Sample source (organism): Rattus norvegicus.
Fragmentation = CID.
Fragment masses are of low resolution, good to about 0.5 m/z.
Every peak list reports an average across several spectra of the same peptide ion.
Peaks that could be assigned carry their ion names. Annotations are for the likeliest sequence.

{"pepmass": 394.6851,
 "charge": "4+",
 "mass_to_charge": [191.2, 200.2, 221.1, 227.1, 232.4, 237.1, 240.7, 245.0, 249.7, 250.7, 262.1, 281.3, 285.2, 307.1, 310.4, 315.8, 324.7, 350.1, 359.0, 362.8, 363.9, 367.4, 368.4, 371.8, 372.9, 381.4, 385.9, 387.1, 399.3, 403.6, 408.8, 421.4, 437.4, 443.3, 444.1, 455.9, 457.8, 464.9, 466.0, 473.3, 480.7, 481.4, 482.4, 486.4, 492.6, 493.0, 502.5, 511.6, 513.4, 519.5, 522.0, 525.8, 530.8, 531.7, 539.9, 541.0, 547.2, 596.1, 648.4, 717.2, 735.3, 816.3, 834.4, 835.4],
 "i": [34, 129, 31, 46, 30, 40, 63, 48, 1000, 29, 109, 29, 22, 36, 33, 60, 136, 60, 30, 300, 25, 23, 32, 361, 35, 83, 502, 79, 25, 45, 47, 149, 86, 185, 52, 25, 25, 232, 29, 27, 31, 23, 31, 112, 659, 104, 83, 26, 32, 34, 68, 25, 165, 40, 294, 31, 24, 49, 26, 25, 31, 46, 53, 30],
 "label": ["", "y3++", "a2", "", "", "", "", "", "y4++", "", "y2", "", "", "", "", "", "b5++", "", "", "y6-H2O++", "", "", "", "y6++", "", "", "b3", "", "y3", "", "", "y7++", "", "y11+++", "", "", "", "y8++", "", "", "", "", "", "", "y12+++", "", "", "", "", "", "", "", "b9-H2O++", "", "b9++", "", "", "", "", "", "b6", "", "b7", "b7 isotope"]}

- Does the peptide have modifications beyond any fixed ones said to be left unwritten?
  No, none.

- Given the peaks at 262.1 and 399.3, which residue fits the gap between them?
  Here the gap is 137.2, a match for histidine (H) with its residue mass of 137.1.

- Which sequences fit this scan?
  TFHFDSVEDVHSR (confident)

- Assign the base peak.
  That peak, m/z 249.7, is y4++: the last 4 residues (VHSR), charge 2+.

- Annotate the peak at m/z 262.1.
  m/z 262.1, ion y2, the last 2 residues (SR), charge 1+.